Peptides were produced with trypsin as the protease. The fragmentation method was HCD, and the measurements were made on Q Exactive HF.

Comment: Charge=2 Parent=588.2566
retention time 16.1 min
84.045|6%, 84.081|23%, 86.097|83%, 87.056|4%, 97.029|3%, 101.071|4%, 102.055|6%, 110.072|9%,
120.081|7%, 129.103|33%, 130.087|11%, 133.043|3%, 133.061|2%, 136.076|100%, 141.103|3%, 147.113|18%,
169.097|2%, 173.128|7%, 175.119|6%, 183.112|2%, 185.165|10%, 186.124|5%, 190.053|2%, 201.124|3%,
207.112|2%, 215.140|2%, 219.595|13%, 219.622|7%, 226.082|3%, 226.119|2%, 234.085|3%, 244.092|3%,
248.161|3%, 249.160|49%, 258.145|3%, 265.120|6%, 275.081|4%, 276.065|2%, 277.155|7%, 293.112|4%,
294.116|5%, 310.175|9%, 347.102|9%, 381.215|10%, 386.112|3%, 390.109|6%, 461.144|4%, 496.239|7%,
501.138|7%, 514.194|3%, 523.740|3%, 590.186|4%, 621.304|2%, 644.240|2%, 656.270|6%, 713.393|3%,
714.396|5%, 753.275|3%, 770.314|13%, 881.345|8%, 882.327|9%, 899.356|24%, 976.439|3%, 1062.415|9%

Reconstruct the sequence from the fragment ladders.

The precursor's neutral mass is 1174.499 Da, given m/z 588.2566 and charge 2+.

y ladder, read from the C-terminal end, beginning with water plus a proton (19.018):
y1 147.113: +128.095 = K
y2 310.175: +163.062 = Y
y3 381.215: +71.040 = A
y4 496.239: +115.024 = D
y5 656.270: +160.031 = C(+57.02)
y6 770.314: +114.044 = N
y7 899.356: +129.042 = E
y8 1062.415: +163.059 = Y
Last y -> MH+ (whole peptide): 113.09 = L/I

The peptide in the match is LYENC[Carbamidomethyl]DAYK, at 1174.496 Da by calculation. These steps cannot tell L from I.

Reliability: confident
Interpreted peaks:
* 136.076 = Imm-Y
* 86.097 = Imm-L/I
* 249.160 = a(2)
* 129.103 = y(1)-H2O
* 899.356 = y(7)
* 84.081 = Imm-K-NH3
* 147.113 = y(1)
* 770.314 = y(6)
* 130.087 = y(1)-NH3
* 381.215 = y(3)
* 882.327 = y(7)-NH3
* 1062.415 = y(8)
* 310.175 = y(2)
* 347.102 = internal C[Carbamidomethyl]DA
* 881.345 = y(7)-H2O
* 496.239 = y(4)
* 277.155 = b(2)
* 84.045 = Imm-E-H2O
* 656.270 = y(5)
* 390.109 = internal NC[Carbamidomethyl]D
* 102.055 = Imm-E
* 265.120 = internal YE-CO
* 461.144 = internal NC[Carbamidomethyl]DA
* 87.056 = Imm-N
* 275.081 = internal NC[Carbamidomethyl]
* 293.112 = internal YE
* 244.092 = internal EN
* 226.082 = internal EN-H2O
* 133.043 = Imm-C(cam)
* 276.065 = internal C[Carbamidomethyl]D